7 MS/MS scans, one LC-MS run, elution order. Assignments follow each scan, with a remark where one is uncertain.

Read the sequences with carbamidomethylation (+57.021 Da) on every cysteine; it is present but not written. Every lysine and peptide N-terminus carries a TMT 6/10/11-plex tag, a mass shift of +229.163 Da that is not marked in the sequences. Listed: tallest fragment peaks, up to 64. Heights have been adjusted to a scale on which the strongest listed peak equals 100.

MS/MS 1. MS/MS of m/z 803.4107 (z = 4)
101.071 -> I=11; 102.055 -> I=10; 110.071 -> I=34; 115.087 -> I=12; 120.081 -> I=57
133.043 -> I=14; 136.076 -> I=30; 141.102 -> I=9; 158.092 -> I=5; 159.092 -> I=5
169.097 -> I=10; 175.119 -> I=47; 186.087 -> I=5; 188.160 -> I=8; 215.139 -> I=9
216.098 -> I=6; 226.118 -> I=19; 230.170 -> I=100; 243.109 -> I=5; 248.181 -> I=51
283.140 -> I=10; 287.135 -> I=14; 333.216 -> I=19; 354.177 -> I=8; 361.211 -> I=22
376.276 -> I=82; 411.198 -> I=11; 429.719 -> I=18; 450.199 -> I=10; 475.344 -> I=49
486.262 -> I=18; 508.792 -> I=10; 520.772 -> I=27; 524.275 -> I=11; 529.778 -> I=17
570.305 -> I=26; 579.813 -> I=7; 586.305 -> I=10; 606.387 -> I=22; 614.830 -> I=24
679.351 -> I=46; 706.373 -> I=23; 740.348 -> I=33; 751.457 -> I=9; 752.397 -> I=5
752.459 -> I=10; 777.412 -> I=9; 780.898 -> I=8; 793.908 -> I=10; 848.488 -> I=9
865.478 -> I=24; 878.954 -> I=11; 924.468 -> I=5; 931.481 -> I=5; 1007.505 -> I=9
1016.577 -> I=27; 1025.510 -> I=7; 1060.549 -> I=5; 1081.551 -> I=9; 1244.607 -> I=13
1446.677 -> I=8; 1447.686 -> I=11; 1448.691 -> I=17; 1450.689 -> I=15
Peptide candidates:
  AYHEQLSVADITNACFEP(ox)ANQMVK (tentative, 50%)
  AYHEQLSVADITNACFEPANQM(ox)VK (tentative, 40%)
Organism: Oreochromis niloticus
Peak assignments (top candidate): 376.28 = y1 +K, 475.34 = y2 +V, 606.39 = y3 +M, 848.49 = y5 +NQ, 429.72 = b5^2, 486.26 = b6^2 +L, 529.78 = b7^2 +S, 614.83 = b9^2 +VA, 520.77 = b7-18^2, 570.31 = b8-18^2, 287.14 = internal TNA, 101.07 = imm(Q), 102.06 = imm(E), 110.07 = imm(H), 120.08 = imm(F), 133.04 = imm(C(cam)), 136.08 = imm(Y), 230.17 = whole tag

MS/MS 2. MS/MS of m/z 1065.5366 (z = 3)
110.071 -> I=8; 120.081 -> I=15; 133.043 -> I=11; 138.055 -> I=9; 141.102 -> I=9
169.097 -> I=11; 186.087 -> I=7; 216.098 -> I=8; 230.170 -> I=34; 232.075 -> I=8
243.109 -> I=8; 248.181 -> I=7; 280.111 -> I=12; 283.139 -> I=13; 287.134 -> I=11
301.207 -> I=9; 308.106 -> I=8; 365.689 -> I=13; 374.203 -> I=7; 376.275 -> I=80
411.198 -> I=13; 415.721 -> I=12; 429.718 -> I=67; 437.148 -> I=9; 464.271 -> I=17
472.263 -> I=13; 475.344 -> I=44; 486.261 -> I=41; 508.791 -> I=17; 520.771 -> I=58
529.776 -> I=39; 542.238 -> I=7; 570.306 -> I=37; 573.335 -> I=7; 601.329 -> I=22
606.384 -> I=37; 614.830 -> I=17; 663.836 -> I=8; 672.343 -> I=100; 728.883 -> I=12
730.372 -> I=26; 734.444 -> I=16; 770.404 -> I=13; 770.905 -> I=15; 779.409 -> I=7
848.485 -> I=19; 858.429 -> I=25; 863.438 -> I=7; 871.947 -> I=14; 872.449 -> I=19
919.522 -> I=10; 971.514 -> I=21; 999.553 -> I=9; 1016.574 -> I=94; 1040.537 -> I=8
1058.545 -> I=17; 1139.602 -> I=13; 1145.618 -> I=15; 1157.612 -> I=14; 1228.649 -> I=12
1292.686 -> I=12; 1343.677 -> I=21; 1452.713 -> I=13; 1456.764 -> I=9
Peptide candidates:
  AYHEQLSVADITNACFEPANQMVK (firm, 99%)
Molecular formula: C134[13C]8H222N34[15N]2O43S2
Backbone bonds with an ion: 22 of 23
Organism: Oreochromis niloticus
Residues whose order the peaks leave open: N13-A14
Peak assignments: 376.28 = y1 +K, 475.34 = y2 +V, 606.38 = y3 +M, 734.44 = y4 +Q, 848.49 = y5 +N, 919.52 = y6 +A, 1016.57 = y7 +P, 508.79 = y7^2, 1145.62 = y8 +E, 1292.69 = y9 +F, 1452.71 = y10 +C, 301.21 = b1 +A, 464.27 = b2 +Y, 601.33 = b3 +H, 730.37 = b4 +E, 365.69 = b4^2, 858.43 = b5 +Q, 429.72 = b5^2, 971.51 = b6 +L, 486.26 = b6^2, 1058.55 = b7 +S, 529.78 = b7^2, 1157.61 = b8 +V, 1228.65 = b9 +A, 614.83 = b9^2, 1343.68 = b10 +D, 672.34 = b10^2, 1456.76 = b11 +I, 728.88 = b11^2, 779.41 = b12^2 +T, 871.95 = b14^2 +NA, 999.55 = y7-17, 1040.54 = b7-18, 520.77 = b7-18^2, 1139.60 = b8-18, 570.31 = b8-18^2, 770.40 = b12-18^2, 863.44 = b14-17^2, 573.34 = a3, 141.10 = internal PA-28, 169.10 = internal PA, 186.09 = internal NA, 216.10 = internal TN, 232.08 = internal AC, 243.11 = internal NQ, 280.11 = internal CF-28, 283.14 = internal PAN, 287.13 = internal TNA, 308.11 = internal CF, 411.20 = internal PANQ, 437.15 = internal CFE, 542.24 = internal PANQM, 110.07 = imm(H), 120.08 = imm(F), 133.04 = imm(C(cam)), 230.17 = whole tag, 770.91 = b12-18^2+i, 872.45 = b14^2+i

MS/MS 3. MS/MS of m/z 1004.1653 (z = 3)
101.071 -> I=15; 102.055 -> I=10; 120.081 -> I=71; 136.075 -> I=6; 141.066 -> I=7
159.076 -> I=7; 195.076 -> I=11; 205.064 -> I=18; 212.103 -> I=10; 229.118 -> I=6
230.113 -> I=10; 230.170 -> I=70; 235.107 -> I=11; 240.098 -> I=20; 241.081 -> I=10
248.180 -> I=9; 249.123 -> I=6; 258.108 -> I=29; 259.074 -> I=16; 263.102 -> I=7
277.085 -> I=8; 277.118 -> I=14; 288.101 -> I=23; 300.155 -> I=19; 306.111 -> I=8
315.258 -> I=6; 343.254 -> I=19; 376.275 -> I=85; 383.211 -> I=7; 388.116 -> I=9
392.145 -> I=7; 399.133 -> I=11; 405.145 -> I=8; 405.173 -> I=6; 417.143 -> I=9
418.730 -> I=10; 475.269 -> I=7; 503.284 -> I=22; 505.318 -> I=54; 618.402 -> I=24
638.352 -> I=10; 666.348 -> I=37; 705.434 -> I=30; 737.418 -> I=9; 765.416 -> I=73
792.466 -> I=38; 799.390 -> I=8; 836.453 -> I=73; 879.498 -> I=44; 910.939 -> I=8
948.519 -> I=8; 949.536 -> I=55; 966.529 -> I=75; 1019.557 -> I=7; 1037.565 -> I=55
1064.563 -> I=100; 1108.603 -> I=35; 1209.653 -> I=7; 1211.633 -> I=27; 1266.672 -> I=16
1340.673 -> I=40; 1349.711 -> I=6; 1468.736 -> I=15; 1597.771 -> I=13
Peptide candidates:
  LCYVALDFEQEM(ox)GTAASSSSLEK (firm, 99%)
Molecular formula: C124[13C]8H210N28[15N]2O45S2
Backbone bonds with an ion: 22 of 22
Residues whose order the peaks leave open: none
Peak assignments: 376.28 = y1 +K, 505.32 = y2 +E, 618.40 = y3 +L, 705.43 = y4 +S, 792.47 = y5 +S, 879.50 = y6 +S, 966.53 = y7 +S, 1037.57 = y8 +A, 1108.60 = y9 +A, 1209.65 = y10 +T, 1266.67 = y11 +G, 343.25 = b1 +L, 503.28 = b2 +C, 666.35 = b3 +Y, 765.42 = b4 +V, 836.45 = b5 +A, 949.54 = b6 +L, 1064.56 = b7 +D, 1211.63 = b8 +F, 1340.67 = b9 +E, 1468.74 = b10 +Q, 1597.77 = b11 +E, 948.52 = y7-18, 1019.56 = y8-18, 1349.71 = y12-64, 315.26 = a1, 638.35 = a3, 737.42 = a4, 141.07 = internal GT-18, 159.08 = internal GT, 205.06 = internal M(ox)G, 212.10 = internal GTA-18, 229.12 = internal LD, 230.11 = internal GTA, 235.11 = internal DF-28, 240.10 = internal EQ-18, 249.12 = internal FE-28, 258.11 = internal EQ, 259.07 = internal EM(ox)-18, 263.10 = internal DF, 277.09 = internal EM(ox), 277.12 = internal FE, 288.10 = internal M(ox)GT-18, 300.16 = internal ALD, 306.11 = internal M(ox)GT, 392.15 = internal DFE, 405.15 = internal QEM(ox), 405.17 = internal FEQ, 101.07 = imm(Q), 102.06 = imm(E), 120.08 = imm(F), 136.08 = imm(Y), 230.17 = whole tag

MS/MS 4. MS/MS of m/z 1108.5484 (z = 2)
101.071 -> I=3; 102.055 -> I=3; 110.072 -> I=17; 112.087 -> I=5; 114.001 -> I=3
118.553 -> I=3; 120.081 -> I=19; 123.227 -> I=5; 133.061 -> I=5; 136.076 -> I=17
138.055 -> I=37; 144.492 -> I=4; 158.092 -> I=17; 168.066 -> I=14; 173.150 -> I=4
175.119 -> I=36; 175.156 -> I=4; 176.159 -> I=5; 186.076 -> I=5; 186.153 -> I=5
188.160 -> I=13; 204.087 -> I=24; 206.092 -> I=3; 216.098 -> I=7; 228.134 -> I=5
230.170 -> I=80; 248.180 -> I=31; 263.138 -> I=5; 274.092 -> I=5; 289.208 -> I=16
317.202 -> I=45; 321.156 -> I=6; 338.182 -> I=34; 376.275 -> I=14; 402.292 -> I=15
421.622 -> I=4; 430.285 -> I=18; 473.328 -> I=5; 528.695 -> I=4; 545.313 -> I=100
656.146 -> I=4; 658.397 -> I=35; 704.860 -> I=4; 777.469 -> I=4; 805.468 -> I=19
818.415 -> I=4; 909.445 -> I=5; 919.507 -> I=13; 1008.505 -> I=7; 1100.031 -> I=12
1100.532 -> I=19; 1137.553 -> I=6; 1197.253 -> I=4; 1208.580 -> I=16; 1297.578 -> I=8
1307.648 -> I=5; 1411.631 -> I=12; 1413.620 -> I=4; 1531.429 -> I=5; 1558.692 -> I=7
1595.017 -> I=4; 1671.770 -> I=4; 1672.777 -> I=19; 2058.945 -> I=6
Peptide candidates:
  SLDLFNCEVTNLNEYR (firm, 99%)
Molecular formula: C93[13C]4H151N24[15N]O32S
Backbone bonds with an ion: 11 of 15
Organism: Oreochromis niloticus
Residues whose order the peaks leave open: T10-E14
Peak assignments: 175.12 = y1 +R, 338.18 = y2 +Y, 909.45 = y7, 1008.51 = y8 +V, 1137.55 = y9 +E, 1297.58 = y10 +C, 1411.63 = y11 +N, 1558.69 = y12 +F, 1671.77 = y13 +L, 317.20 = b1 +S, 430.29 = b2 +L, 545.31 = b3 +D, 658.40 = b4 +L, 805.47 = b5 +F, 919.51 = b6 +N, 1208.58 = b8 +CE, 1307.65 = b9 +V, 158.09 = y1-17, 321.16 = y2-17, 289.21 = a1, 402.29 = a2, 777.47 = a5, 1100.03 = p-17^2, 216.10 = internal TN, 228.13 = internal NL, 102.06 = imm(E), 112.09 = imm(R-17), 120.08 = imm(F), 136.08 = imm(Y), 230.17 = whole tag, 1100.53 = p-17^2+i

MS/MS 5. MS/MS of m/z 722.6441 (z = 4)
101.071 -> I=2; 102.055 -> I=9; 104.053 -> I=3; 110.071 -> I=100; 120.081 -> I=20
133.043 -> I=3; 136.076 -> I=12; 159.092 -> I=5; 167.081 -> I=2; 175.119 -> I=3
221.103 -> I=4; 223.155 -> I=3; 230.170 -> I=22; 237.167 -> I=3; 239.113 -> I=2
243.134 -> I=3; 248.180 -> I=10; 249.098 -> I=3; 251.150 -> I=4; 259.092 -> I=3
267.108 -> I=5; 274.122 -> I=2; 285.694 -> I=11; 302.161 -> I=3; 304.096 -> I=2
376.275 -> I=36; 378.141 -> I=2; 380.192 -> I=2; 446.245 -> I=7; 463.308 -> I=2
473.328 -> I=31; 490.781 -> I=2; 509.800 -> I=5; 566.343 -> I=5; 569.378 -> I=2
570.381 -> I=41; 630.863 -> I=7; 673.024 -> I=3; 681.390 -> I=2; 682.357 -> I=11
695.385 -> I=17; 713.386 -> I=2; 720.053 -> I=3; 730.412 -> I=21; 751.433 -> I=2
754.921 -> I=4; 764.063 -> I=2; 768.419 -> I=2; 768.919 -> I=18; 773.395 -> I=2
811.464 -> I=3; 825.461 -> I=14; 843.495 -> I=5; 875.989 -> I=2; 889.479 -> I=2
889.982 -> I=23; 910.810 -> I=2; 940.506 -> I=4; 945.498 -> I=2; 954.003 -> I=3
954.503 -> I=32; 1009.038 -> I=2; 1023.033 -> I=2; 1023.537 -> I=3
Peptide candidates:
  TDTNKIEEFLEEHLCPPK (firm, 99%)
Molecular formula: C120[13C]12H210N27[15N]3O39S
Backbone bonds with an ion: 14 of 17
Organism: Oreochromis niloticus
Residues whose order the peaks leave open: T1-D2, T3-K5
Peak assignments: 376.28 = y1 +K, 473.33 = y2 +P, 237.17 = y2^2, 570.38 = y3 +P, 285.69 = y3^2, 730.41 = y4 +C, 843.50 = y5 +L, 490.78 = y6^2 +H, 446.25 = b2 +TD, 509.80 = b5^2 +TNK, 566.34 = b6^2 +I, 630.86 = b7^2 +E, 695.39 = b8^2 +E, 768.92 = b9^2 +F, 825.46 = b10^2 +L, 889.98 = b11^2 +E, 954.50 = b12^2 +E, 1023.03 = b13^2 +H, 682.36 = b13^3, 720.05 = b14^3 +L, 773.40 = b15^3 +C, 713.39 = y4-17, 945.50 = b12-18^2, 223.16 = internal HL-28, 239.11 = internal EH-28, 243.13 = internal IE, 249.10 = internal EH-18, 251.15 = internal HL, 259.09 = internal EE, 267.11 = internal EH, 274.12 = internal LC, 380.19 = internal EHL, 102.06 = imm(E), 110.07 = imm(H), 120.08 = imm(F), 133.04 = imm(C(cam)), 230.17 = whole tag, 1023.54 = b13^2+i

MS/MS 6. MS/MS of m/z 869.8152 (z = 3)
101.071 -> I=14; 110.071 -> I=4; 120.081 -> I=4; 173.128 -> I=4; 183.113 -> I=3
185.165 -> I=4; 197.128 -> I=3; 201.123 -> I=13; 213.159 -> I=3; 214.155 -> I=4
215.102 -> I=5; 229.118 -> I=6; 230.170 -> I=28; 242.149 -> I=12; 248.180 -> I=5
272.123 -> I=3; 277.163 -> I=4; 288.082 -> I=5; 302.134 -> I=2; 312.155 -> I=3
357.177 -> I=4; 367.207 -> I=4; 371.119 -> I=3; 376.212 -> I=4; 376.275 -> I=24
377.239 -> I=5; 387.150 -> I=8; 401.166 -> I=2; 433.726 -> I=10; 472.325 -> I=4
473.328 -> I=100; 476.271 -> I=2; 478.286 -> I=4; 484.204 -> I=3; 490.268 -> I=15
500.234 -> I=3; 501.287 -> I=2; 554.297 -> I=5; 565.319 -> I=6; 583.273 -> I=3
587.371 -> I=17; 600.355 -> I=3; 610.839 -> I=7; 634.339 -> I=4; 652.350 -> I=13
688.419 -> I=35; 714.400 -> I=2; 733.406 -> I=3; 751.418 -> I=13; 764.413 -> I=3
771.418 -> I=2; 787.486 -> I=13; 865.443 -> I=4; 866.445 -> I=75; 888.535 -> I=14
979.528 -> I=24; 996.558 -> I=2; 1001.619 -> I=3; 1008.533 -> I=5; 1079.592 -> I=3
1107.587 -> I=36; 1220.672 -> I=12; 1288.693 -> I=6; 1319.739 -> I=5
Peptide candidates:
  FTSSVDIQIVGDDLTVTNPK (firm, 99%)
Molecular formula: C110[13C]8H193N25[15N]2O38
Backbone bonds with an ion: 17 of 19
Organism: Oreochromis niloticus
Residues whose order the peaks leave open: G11-D13
Peak assignments: 376.28 = y1 +K, 473.33 = y2 +P, 587.37 = y3 +N, 688.42 = y4 +T, 787.49 = y5 +V, 888.54 = y6 +T, 1001.62 = y7 +L, 1288.69 = y10 +GDD, 377.24 = b1 +F, 478.29 = b2 +T, 565.32 = b3 +S, 652.35 = b4 +S, 751.42 = b5 +V, 866.45 = b6 +D, 979.53 = b7 +I, 1107.59 = b8 +Q, 1220.67 = b9 +I, 1319.74 = b10 +V, 634.34 = b4-18, 733.41 = b5-18, 1079.59 = a8, 173.13 = internal TV-28, 183.11 = internal TV-18, 185.17 = internal IV-28, 201.12 = internal TV, 213.16 = internal IV, 214.16 = internal IQ-28, 215.10 = internal VD, 229.12 = internal DI, 242.15 = internal IQ, 272.12 = internal VGD, 288.08 = internal GDD, 302.13 = internal SVD, 357.18 = internal DIQ, 387.15 = internal VGDD, 401.17 = internal GDDL, 101.07 = imm(Q), 120.08 = imm(F), 230.17 = whole tag

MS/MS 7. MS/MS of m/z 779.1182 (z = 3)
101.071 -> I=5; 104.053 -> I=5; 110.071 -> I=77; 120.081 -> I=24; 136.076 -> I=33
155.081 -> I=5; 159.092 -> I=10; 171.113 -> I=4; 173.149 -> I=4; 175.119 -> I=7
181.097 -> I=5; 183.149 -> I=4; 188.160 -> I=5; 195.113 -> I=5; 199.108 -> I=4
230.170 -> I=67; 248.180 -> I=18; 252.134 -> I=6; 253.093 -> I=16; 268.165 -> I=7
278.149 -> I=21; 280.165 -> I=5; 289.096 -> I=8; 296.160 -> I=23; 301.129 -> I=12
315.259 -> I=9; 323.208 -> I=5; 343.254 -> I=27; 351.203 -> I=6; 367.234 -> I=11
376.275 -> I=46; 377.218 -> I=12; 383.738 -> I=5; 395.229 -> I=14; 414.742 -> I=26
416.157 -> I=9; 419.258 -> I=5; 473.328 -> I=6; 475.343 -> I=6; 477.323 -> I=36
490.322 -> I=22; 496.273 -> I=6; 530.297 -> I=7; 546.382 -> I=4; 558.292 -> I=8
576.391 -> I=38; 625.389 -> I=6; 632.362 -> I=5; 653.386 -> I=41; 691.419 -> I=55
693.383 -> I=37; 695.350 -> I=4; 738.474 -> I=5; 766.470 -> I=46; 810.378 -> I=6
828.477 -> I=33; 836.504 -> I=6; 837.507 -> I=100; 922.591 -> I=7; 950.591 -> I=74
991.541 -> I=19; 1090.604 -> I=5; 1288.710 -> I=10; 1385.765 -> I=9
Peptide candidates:
  LFYLALPPTVYHDVTK (firm, 99%)
Molecular formula: C108[13C]8H177N21[15N]2O27
Backbone bonds with an ion: 14 of 15
Organism: Oreochromis niloticus
Residues whose order the peaks leave open: P8-T9
Peak assignments: 376.28 = y1 +K, 477.32 = y2 +T, 576.39 = y3 +V, 691.42 = y4 +D, 828.48 = y5 +H, 414.74 = y5^2, 991.54 = y6 +Y, 496.27 = y6^2, 1090.60 = y7 +V, 1288.71 = y9 +PT, 1385.77 = y10 +P, 693.38 = y10^2, 343.25 = b1 +L, 490.32 = b2 +F, 653.39 = b3 +Y, 766.47 = b4 +L, 837.51 = b5 +A, 950.59 = b6 +L, 315.26 = a1, 625.39 = a3, 738.47 = a4, 922.59 = a6, 171.11 = internal PT-28, 181.10 = internal PT-18, 195.11 = internal PP, 199.11 = internal PT, 253.09 = internal HD, 278.15 = internal PPT-18, 296.16 = internal PPT, 301.13 = internal YH, 395.23 = internal PPTV, 416.16 = internal YHD, 558.29 = internal PPTVY, 695.35 = internal PPTVYH, 110.07 = imm(H), 120.08 = imm(F), 136.08 = imm(Y), 230.17 = whole tag

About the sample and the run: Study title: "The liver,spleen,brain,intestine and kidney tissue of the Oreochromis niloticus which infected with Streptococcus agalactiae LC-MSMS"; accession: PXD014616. Species: Oreochromis niloticus niloticus. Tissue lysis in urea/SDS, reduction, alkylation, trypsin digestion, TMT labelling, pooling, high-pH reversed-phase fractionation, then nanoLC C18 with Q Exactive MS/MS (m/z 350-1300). Conditions of this sample: fraction: 10. The proteins had been digested by trypsin. Instrument = Q Exactive; fragmentation = HCD.